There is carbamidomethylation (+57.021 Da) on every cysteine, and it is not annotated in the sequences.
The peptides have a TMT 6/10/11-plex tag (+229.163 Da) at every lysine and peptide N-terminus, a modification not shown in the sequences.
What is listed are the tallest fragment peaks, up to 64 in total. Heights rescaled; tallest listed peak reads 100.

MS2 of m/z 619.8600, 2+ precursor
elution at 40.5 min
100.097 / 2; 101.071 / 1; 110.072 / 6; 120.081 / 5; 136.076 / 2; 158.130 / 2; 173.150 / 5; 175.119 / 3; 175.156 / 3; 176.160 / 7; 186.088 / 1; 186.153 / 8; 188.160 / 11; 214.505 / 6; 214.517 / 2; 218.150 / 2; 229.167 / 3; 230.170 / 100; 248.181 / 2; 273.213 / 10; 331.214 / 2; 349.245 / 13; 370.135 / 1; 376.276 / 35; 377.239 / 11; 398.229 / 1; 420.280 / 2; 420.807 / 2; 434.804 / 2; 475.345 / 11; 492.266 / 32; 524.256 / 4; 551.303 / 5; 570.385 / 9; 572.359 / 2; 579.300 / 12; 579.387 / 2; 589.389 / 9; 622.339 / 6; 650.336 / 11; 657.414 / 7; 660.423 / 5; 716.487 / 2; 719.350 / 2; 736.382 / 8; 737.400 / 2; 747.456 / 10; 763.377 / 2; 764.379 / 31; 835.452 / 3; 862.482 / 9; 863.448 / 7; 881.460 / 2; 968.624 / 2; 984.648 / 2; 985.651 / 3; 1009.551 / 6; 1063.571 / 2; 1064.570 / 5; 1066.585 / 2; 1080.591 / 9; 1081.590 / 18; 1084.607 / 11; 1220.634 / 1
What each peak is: cleaved tag (230.170), y1 (376.276), b2 (492.266), b5 (764.379), a1 (349.245), b3 (579.300), b1 (377.239), y2 (475.345), b4 (650.336), y5 (747.456), y6 (862.482), y3 (589.389), a5 (736.382), b6 (863.448), a4 (622.339), immonium F (120.081), a3 (551.303), y4 (660.423), a6 (835.452), y3-NH3 (572.359), int(AN) (186.088)
Best match: FDSANVK, probability 99%
Formula: C50[13C]8H93N11[15N]2O16
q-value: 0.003
From protein: ATP synthase F(1) complex subunit delta, mitochondrial (Atp5f1d, Q9D3D9)
Protein's organism: Mus musculus
Observed mass: 1237.705 Da

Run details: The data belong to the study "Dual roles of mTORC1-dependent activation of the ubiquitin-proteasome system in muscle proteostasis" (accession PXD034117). Sample from Mus musculus. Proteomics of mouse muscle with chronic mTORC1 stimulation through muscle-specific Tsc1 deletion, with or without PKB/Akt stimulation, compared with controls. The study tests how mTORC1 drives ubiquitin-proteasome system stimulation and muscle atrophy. The enzyme used for digestion was trypsin. The peptides were measured on Q Exactive HF.